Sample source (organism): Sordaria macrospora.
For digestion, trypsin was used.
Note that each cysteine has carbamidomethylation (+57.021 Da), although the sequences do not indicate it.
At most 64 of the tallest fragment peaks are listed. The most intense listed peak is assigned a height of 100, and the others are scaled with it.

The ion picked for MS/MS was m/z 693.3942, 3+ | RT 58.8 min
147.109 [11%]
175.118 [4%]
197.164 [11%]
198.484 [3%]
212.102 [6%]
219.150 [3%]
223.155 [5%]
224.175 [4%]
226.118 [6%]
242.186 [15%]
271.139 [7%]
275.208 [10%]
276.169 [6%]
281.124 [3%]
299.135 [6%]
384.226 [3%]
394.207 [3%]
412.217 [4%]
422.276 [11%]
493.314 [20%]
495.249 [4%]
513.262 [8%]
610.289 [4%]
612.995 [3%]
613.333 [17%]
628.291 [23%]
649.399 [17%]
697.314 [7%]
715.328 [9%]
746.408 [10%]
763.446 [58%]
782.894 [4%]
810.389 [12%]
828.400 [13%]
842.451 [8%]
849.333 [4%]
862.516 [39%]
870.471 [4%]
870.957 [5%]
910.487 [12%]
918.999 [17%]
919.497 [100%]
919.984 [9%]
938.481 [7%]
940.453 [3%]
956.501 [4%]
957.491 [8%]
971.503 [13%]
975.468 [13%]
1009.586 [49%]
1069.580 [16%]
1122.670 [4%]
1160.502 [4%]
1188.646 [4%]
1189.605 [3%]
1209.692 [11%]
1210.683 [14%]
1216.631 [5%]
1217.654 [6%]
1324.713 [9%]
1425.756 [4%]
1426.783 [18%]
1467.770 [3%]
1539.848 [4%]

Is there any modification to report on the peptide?
None to report.

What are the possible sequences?
KIPGGSLTDSLFVNGVAFKK (very high, 99%)

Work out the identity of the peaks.
y2 at 275.208 | y3 at 422.276 | y4 at 493.314 | y6 at 649.399 | y7 at 763.446 | y8 at 862.516 | y9 at 1009.586 | y10 at 1122.670 | y11 at 1209.692 | y12 at 1324.713 | y13 at 1425.756 | y17^2+ at 870.471 | y18^2+ at 918.999 | y18^3+ at 612.995 | b2 at 242.186 | b10 at 956.501 | b11 at 1069.580 | y7-17 at 746.408 | y18-17^2+ at 910.487 | b2-18 at 224.175 | b10-18 at 938.481 | internal PGG at 212.102 | internal VNG at 271.139 | internal FK at 276.169 | internal PGGS at 299.135 | internal PGGSL at 412.217